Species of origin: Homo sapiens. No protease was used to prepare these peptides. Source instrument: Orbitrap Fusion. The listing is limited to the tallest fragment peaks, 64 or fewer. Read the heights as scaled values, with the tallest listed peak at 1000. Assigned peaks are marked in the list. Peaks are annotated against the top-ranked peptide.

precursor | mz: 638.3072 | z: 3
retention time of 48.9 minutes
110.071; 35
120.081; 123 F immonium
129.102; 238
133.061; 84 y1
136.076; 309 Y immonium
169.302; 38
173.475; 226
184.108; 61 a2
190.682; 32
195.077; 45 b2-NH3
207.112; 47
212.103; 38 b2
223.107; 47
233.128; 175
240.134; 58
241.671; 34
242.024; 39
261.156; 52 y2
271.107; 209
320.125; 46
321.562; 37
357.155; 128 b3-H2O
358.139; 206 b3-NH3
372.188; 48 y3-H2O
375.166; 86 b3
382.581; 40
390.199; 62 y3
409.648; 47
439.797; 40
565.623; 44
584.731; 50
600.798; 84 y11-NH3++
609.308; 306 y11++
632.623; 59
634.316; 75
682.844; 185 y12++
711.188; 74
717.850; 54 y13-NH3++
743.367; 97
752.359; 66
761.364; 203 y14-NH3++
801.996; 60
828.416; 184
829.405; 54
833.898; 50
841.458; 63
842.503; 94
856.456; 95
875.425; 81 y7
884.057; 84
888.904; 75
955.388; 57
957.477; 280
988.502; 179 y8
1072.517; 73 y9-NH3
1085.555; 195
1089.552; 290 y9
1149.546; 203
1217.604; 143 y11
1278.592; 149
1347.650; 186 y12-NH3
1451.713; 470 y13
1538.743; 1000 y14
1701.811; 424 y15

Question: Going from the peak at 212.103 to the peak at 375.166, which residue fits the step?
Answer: Gap 163.063: tyrosine (Y), residue mass 163.063.

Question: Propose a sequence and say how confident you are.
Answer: NPYSSFGATLVRDDEKN
Match probability: 99%

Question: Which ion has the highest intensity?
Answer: That peak, m/z 1538.743, is y14: the last 14 residues (SSFGATLVRDDEKN), charge 1+.

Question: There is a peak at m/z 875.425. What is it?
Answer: At m/z 875.425 the ion is y7, which denotes the last 7 residues (VRDDEKN), charge 1+.

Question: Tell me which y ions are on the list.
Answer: y1, y2, y3, y7, y8, y9, y11, y12, y13, y14 and y15.

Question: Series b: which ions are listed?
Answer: b2 and b3.